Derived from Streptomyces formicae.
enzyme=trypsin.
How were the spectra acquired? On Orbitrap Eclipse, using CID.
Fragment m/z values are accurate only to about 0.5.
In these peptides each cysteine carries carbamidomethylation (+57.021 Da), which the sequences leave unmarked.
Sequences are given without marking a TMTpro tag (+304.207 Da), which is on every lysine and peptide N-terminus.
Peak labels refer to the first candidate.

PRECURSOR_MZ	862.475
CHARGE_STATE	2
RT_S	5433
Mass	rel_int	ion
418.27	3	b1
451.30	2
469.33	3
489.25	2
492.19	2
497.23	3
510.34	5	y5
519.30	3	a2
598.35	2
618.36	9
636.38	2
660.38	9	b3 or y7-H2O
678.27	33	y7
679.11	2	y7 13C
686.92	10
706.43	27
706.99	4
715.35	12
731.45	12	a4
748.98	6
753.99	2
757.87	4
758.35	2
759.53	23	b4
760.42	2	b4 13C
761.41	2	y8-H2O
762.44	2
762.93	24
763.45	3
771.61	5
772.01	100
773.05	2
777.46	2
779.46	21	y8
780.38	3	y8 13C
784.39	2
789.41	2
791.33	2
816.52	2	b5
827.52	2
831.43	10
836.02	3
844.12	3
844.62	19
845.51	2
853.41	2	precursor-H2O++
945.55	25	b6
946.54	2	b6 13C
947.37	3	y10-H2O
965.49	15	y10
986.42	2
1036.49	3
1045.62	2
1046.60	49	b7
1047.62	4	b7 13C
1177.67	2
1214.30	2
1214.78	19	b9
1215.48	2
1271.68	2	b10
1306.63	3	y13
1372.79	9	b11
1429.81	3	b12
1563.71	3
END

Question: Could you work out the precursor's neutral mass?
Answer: 1722.935 Da; that is (m/z − 1.00728) times 2.

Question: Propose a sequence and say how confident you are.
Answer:
* LELVGETPAGTGIY (prob. 99%)

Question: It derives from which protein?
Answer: Uncharacterized protein (KY5_5610, A0A291QGE9), residues 42 to 55.